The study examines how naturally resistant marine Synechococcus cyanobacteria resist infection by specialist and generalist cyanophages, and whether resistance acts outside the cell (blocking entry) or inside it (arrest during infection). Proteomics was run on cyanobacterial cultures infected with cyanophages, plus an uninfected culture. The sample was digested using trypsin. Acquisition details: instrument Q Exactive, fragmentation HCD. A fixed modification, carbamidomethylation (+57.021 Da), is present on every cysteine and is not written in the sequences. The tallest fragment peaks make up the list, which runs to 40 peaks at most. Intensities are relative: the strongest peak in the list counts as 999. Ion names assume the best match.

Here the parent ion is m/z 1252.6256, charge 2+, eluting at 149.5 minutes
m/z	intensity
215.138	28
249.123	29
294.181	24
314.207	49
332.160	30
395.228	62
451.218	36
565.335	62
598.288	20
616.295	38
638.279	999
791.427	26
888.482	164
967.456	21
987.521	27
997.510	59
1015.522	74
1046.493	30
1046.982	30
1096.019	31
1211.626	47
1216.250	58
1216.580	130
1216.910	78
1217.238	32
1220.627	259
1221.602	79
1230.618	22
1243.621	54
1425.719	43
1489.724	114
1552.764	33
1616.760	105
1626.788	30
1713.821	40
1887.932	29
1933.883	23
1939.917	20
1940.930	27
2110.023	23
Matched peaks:
  294.181 y2 +FK
  395.228 y3 +T
  565.335 y5 +GI
  888.482 y8 +PPE
  1489.724 y13
  1626.788 y14 +H
  1933.883 y17 +GYS
  967.456 y17^2+
  1046.493 y19^2+ +SA
  1096.019 y20^2+ +V
  215.138 b2 +TL
  314.207 b3 +V
  791.427 b8
  1015.522 b10 +SH
  1211.626 b12 +PV
  1616.760 b15 +EM(ox)E
  1713.821 b16 +P
  1939.917 b18 +PE
  2110.023 b20 +GI
  1425.719 y13-64
  1940.930 y18-64
  997.510 b10-18
  1552.764 b15-64
  987.521 a10
  1220.627 precursor-64^2+
  1243.621 precursor-18^2+
Ranking: {"TLVVSAGYSHPVEM(ox)EPPEGITFK": 0.99}
PTMs: oxidation on M14 | Chemical formula: C113H174N26O36S | Precursor mass error: +2.5 ppm | Matched intensity: 48% | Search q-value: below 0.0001 | Residues whose order the peaks leave open: T1-L2, S5-A6, G7-Y8, P11-V12, E13-E15, P17-E18, G19-I20, F22-K23